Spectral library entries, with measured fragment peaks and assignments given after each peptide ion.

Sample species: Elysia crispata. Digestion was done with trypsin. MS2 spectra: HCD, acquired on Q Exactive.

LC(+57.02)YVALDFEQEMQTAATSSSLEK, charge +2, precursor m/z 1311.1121
204.086 <547>,
212.773 <95>,
240.134 <107>,
245.083 <119>,
246.125 <97> (a2),
257.094 <233>,
263.139 <160> (int YV),
274.122 <999> (b2),
276.495 <100>,
289.096 <106>,
296.107 <155> (int C(+57.02)Y-CO),
324.101 <208> (int C(+57.02)Y),
334.176 <167> (int YVA),
345.160 <115>,
346.178 <420>,
369.142 <105>,
395.177 <155>,
399.229 <140>,
403.196 <124>,
408.462 <109>,
423.170 <435> (int C(+57.02)YV),
437.186 <865> (b3),
476.272 <225> (y4),
494.208 <361> (int C(+57.02)YVA),
536.253 <228> (b4),
562.279 <123>,
563.298 <175> (y5),
579.297 <192> (a5),
607.294 <226> (b5),
632.764 <140>,
650.339 <363> (y6),
751.387 <489> (y7),
822.419 <596> (y8),
862.471 <190>,
893.464 <269> (y9),
994.510 <335> (y10),
995.533 <166>,
1021.376 <177>,
1097.165 <158>,
1151.523 <165>,
1253.590 <279> (y12),
1255.604 <180>,
1383.654 <235>,
1635.635 <162>,
1640.755 <172>,
1786.803 <230> (y16),
1901.836 <363> (y17),
2015.947 <205>,
2087.992 <193>,
2094.973 <182>
Match confidence: firm